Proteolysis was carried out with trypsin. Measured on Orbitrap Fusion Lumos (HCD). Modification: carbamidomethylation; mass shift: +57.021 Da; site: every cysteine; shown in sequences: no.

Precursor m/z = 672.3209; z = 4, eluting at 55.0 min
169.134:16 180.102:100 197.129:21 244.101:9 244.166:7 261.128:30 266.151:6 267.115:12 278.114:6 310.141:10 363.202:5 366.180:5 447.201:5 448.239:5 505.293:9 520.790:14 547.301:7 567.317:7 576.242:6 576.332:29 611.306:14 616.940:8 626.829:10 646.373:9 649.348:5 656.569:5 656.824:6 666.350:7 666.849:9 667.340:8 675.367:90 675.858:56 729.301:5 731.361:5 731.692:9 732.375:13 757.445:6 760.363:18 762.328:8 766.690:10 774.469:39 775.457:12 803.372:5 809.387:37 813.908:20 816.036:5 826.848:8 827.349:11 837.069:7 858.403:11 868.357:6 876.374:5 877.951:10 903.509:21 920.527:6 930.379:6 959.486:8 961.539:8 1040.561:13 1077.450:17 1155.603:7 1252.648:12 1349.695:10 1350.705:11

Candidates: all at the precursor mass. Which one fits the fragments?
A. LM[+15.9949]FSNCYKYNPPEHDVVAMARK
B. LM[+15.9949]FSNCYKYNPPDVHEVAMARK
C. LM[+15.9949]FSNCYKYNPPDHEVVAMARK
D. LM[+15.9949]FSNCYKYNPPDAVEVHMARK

Answer: C, LM[+15.9949]FSNCYKYNPPDHEVVAMARK.

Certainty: secure
Peaks accounted for:
y7: 774.469
y20+++: 809.387
b2: 261.128
y5: 576.332
y8: 903.509
b2-CH4SO: 197.129
y14++: 813.908
y19+++: 760.363
y9++: 520.790
y13++: 732.375
y9: 1040.561
y11: 1252.648
y21+++: 858.403
y12 M+1: 1350.705
y11++: 626.829
y12: 1349.695
int PPD: 310.141
y15++: 877.951
y12-NH3++: 666.849
y4: 505.293
y18+++ M+1: 731.692
y16++: 959.486
y10: 1155.603
y12-H2O++: 666.350
y7-NH3: 757.445
int PPDHE: 576.242
int PPDH: 447.201
int HEV: 366.180
y18+++: 731.361